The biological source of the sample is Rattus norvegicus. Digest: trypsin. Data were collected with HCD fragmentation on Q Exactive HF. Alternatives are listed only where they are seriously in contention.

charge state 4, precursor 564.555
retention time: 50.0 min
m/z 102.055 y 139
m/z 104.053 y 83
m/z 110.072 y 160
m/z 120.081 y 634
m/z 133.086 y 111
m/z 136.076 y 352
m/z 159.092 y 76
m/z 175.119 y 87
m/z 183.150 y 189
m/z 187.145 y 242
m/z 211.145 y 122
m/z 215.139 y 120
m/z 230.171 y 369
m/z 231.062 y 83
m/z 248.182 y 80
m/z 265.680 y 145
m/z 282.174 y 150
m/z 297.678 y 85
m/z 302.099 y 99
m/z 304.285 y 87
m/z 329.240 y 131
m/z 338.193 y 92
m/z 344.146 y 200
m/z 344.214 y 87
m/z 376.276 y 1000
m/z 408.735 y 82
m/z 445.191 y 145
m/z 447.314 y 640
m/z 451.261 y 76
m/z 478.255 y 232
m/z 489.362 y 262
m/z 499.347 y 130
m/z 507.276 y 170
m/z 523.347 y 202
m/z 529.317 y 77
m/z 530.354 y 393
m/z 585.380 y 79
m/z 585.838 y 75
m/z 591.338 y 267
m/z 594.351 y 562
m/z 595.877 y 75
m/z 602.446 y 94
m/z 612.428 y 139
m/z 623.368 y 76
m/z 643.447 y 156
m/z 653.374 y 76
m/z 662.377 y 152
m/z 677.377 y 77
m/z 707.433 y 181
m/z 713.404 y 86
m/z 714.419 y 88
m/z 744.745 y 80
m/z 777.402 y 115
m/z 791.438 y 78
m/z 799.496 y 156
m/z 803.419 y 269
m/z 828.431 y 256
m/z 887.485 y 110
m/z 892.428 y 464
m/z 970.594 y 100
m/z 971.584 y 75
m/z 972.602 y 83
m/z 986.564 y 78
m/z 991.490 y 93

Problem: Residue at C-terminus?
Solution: Lysine, written K.

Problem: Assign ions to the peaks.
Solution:
  376.276 y1 +K[TMT6plex]
  447.314 y2 +A
  594.351 y3 +M[Oxidation]
  297.678 y3^2
  707.433 y4 +I
  478.255 b2 +[TMT6plex]-M[Oxidation]T
  591.338 b3 +L
  662.377 b4 +A
  777.402 b5 +D
  892.428 b6 +D
  991.490 b7 +V
  530.354 y3-CH4SO
  265.680 y3-CH4SO^2
  713.404 b5-CH4SO
  828.431 b6-CH4SO
  302.099 internal-ADD
  344.146 internal-LDD
  445.191 internal-TLDD
  104.053 immonium M
  230.171 intact tag

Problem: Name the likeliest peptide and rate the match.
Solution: [TMT6plex]-M[Oxidation]TLADDVTLDDLIM[Oxidation]AK[TMT6plex] - very high

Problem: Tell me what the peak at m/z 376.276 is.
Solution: The peak at m/z 376.276 comes from y1, that is, the last residue (K), charge 1+.

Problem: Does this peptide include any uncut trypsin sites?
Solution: None were missed.

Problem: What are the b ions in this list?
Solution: b2, b3, b4, b5, b6 and b7.